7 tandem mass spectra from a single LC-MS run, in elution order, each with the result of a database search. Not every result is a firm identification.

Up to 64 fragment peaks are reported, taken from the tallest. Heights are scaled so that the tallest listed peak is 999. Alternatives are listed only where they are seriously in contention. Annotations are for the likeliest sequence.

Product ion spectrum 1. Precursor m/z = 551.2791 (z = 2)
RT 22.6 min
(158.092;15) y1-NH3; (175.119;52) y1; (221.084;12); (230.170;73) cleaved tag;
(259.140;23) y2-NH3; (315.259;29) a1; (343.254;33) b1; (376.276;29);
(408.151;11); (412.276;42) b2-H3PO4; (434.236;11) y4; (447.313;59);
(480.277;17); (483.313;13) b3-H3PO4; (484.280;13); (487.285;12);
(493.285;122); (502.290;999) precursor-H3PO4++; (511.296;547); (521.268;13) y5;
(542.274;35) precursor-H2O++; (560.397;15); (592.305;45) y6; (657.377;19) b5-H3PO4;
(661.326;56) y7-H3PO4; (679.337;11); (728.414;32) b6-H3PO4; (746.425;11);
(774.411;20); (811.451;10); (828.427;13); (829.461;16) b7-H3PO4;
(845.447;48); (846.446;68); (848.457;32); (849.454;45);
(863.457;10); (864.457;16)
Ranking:
#1 [TMT6plex]-IS[Phospho]ASSATR	99%
Formula: C39[13C]4H78N12[15N]O18P
Error: +0.6 ppm
Cleavages seen: 5 of 7
Order not shown by the fragments: S5-T7

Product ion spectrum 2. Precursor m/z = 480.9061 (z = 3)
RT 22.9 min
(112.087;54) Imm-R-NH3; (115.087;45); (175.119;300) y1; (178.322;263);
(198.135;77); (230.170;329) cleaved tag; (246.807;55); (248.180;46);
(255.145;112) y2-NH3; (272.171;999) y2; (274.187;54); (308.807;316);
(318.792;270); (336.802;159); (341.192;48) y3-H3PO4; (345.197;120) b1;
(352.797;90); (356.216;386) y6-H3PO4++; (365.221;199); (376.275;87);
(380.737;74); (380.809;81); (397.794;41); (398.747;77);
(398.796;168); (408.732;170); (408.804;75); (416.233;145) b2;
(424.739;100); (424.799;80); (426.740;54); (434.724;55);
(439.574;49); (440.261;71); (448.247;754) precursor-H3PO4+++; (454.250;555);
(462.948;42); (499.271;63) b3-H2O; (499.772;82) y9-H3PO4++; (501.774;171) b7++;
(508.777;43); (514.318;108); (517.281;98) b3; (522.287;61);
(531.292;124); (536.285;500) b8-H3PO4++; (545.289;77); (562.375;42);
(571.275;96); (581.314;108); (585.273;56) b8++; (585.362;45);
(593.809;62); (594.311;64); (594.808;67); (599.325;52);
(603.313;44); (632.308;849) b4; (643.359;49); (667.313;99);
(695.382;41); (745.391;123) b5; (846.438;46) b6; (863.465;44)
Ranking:
#1 [TMT6plex]-DATDLTRS[Phospho]PR	99%
Formula: C53[13C]4H99N17[15N]O23P
Error: -0.5 ppm
Cleavages seen: 9 of 9
Order not shown by the fragments: none

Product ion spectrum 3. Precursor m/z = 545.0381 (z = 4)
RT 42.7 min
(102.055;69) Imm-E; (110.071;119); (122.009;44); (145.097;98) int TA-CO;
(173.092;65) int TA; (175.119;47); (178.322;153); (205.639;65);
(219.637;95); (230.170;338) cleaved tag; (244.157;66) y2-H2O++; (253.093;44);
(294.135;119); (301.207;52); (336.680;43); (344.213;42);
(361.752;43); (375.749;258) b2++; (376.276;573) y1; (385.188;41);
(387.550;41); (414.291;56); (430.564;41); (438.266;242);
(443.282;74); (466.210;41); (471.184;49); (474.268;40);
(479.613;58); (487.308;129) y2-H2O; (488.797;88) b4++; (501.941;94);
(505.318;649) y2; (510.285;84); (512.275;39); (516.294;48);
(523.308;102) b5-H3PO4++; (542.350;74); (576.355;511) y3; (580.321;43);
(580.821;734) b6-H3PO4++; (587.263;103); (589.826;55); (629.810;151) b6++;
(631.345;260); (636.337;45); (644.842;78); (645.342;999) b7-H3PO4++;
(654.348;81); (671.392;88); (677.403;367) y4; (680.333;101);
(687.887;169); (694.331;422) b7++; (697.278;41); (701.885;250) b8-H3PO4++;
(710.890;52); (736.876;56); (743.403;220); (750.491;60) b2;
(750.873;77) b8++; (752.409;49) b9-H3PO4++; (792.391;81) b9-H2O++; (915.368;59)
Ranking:
#1 [TMT6plex]-YK[TMT6plex]PES[Phospho]DELTAEK[TMT6plex]	99%
Formula: C85[13C]12H157N17[15N]3O33P
Error: -1.8 ppm
Cleavages seen: 8 of 11
Order not shown by the fragments: Y1-K2, P3-E4, S5-D6

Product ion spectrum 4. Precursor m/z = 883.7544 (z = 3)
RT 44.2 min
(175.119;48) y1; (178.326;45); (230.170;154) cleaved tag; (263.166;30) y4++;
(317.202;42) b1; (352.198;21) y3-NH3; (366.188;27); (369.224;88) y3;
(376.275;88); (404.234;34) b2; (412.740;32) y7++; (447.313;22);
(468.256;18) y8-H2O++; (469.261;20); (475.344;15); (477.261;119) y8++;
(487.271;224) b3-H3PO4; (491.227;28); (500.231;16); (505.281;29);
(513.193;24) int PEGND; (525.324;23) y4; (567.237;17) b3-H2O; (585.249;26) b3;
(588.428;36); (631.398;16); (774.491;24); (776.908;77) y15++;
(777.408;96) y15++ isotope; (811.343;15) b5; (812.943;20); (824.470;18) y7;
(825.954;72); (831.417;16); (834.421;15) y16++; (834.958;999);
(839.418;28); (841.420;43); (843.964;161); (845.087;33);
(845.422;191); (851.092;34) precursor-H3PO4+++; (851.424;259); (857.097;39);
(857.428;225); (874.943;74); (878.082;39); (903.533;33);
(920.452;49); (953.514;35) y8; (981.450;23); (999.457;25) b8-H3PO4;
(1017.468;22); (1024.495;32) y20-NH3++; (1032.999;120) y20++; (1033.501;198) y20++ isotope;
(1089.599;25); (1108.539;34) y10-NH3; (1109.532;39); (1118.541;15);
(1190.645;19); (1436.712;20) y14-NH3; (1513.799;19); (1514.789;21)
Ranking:
#1 [TMT6plex]-SST[Phospho]PEGNDVAGSLGDEGLERPPR	98%
Formula: C103[13C]4H175N31[15N]O44P
Error: +5.0 ppm
Cleavages seen: 11 of 22
Order not shown by the fragments: P4-E5, G6-N7, V9-D15, G17-E19

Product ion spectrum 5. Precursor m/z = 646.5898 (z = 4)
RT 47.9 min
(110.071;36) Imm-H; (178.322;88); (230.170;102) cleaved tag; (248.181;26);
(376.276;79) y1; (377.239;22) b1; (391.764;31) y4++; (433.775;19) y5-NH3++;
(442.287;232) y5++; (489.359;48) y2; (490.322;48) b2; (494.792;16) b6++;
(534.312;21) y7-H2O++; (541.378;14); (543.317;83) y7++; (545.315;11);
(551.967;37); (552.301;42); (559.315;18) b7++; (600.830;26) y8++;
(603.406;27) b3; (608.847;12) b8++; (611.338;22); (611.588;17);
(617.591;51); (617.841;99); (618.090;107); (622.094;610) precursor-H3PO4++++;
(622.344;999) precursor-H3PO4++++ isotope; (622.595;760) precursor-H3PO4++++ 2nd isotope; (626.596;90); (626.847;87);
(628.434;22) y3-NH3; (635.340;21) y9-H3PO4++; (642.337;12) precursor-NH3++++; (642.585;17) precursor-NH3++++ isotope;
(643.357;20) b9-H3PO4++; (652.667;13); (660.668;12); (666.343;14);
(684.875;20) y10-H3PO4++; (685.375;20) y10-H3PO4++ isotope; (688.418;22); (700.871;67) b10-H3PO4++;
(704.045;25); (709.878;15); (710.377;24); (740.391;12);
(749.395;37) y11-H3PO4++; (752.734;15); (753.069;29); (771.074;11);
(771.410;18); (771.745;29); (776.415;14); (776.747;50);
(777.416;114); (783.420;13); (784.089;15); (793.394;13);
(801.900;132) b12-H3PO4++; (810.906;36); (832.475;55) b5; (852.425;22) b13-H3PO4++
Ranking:
#1 [TMT6plex]-FIINDREVS[Phospho]DSDTHRIK[TMT6plex]	98%
Formula: C103[13C]8H182N29[15N]2O37P
Error: +1.6 ppm
Cleavages seen: 13 of 16
Order not shown by the fragments: N4-D5, S11-D12, H14-R15

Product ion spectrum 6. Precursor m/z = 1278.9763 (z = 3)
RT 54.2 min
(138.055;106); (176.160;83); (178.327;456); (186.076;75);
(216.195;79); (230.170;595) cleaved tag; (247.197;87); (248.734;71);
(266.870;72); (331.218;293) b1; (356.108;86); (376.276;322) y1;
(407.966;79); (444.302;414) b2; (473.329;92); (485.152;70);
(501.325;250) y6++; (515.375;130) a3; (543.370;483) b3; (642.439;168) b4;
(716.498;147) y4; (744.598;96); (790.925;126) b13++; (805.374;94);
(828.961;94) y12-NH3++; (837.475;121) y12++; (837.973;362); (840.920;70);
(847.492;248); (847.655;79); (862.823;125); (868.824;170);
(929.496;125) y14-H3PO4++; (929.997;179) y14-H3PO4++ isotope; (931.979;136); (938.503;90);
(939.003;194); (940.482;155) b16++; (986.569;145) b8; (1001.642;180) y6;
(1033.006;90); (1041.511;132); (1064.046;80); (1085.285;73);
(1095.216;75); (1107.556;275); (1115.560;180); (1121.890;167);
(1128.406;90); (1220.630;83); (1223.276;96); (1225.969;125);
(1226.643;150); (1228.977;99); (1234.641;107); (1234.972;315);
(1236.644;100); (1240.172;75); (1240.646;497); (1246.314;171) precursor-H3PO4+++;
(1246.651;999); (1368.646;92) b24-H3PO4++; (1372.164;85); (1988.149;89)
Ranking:
#1 [TMT6plex]-TLVVGSAESYTSRPSDS[Phospho]DVSLEEDREALRK[TMT6plex]	50%
#2 [TMT6plex]-TLVVGSAESYTSRPSDSDVS[Phospho]LEEDREALRK[TMT6plex]	30%
These differ only in where the modification sits.

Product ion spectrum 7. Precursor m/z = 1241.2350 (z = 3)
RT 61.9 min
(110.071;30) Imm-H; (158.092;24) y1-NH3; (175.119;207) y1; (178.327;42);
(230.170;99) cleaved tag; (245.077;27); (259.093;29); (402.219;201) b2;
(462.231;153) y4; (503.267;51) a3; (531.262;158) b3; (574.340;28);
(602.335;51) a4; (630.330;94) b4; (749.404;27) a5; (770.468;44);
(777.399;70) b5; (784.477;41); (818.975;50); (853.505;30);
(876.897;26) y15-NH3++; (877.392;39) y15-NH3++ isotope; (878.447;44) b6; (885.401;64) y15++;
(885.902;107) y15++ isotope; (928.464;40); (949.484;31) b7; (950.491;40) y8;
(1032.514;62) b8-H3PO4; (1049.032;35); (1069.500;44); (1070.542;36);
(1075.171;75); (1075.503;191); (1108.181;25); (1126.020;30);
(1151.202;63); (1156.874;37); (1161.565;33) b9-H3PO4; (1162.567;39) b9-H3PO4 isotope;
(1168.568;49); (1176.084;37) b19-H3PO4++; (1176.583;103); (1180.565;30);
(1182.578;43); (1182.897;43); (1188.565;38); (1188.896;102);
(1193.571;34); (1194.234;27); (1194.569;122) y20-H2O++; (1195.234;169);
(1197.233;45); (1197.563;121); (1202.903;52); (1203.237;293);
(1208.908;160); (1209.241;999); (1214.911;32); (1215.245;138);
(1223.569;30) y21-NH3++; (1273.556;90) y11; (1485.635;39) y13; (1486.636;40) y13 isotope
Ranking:
#1 [TMT6plex]-GDEVFTAT[Phospho]EGRTHIEQRPDC[Methylthio]SSFVIESAER	65%
#2 [TMT6plex]-GDEVFTATEGRT[Phospho]HIEQRPDC[Methylthio]SSFVIESAER	25%
These differ only in where the modification sits.

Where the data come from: Organism: Mus musculus. Sample conditions: strain: C57BL/6J; material: quadriceps muscle; extract: TiO2 phosphopeptide enrichment (acetyl-lysine flow-through); sex: male; mixed groups: young, aged, aged + Corylin, pooled reference. The digest was prepared with trypsin. Run on Orbitrap Fusion Lumos.